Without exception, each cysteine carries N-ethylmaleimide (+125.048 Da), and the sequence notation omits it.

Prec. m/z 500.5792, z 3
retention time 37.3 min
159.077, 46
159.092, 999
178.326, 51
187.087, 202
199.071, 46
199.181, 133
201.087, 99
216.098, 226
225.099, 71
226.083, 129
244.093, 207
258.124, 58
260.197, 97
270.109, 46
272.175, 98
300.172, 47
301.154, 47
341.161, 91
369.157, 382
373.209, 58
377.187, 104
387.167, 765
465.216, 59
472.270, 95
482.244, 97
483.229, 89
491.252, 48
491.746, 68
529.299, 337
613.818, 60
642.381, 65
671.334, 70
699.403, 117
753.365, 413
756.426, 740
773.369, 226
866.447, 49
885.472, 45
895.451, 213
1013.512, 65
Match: ASDGGVFIPHSEQR (prob. 90%)
Calculated mass: 1498.7165 Da
Share of listed intensity explained: 14%
Bonds covered: 6 of 13
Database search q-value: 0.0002
Precursor neutral mass: 1498.716 Da
Peak assignments: b2 159.077, y6++ 377.187, b10-H2O++ 482.244, b10++ 491.252, y11++ 613.818, y12++ 671.334, y6 753.365, y7 866.447, y8 1013.512

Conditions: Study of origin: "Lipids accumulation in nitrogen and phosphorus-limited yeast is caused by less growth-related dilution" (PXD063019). The study's record names Yarrowia lipolytica and Rhodotorula toruloides. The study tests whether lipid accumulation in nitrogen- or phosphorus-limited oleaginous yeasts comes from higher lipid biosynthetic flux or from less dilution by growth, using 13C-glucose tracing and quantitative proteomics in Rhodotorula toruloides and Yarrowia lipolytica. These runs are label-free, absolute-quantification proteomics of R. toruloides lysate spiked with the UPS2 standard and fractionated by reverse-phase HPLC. The protease used was trypsin. Fragmentation was carried out by HCD.